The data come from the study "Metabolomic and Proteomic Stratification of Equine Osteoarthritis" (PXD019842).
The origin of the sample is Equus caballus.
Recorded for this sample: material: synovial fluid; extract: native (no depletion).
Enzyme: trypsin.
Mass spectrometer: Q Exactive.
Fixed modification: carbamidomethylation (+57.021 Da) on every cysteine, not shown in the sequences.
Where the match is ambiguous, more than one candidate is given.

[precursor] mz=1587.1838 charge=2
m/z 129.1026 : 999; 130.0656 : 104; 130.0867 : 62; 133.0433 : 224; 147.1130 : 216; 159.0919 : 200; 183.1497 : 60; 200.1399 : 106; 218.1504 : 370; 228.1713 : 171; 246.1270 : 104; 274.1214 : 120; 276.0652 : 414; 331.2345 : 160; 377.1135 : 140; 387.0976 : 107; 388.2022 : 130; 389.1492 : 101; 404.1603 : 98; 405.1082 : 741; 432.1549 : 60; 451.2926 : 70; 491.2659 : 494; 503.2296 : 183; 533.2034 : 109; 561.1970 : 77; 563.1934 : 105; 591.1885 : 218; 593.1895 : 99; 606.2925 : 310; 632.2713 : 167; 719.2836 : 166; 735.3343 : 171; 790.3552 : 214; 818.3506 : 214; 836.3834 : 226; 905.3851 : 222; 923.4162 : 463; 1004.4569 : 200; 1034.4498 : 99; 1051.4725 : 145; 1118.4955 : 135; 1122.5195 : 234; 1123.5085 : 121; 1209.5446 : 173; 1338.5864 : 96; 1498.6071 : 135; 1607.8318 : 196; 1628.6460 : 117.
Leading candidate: VKCDEWSVNSGGNIECESAQSTEDCIAK 99%
Theoretical neutral mass: 3172.3383 Da
Matched intensity: 87%
Cleavages seen: 21 of 27
Annotation: y1 +K (147.1130), y2 +A (218.1504), y3 +I (331.2345), y4 +C (491.2659), y5 +D (606.2925), y6 +E (735.3343), y7 +T (836.3834), y8 +S (923.4162), y9 +Q (1051.4725), y10 +A (1122.5195), y11 +S (1209.5446), y12 +E (1338.5864), y13 +C (1498.6071), b2 +VK (228.1713), b3 +C (388.2022), b4 +D (503.2296), b5 +E (632.2713), b6 +W (818.3506), b7 +S (905.3851), b8 +V (1004.4569), b9 +N (1118.4955), y1-H2O (129.1026), y1-NH3 (130.0867), y2-H2O (200.1399), y9-NH3 (1034.4498), a6 (790.3552), int. WS (274.1214), int. CD (276.0652), int. CES (377.1135), int. CDE-H2O (387.0976), int. DCI (389.1492), int. KCD (404.1603), int. CDE (405.1082), int. KCDE (533.2034), int. CDEW (591.1885), immonium C(cam) (133.0433), immonium W (159.0919)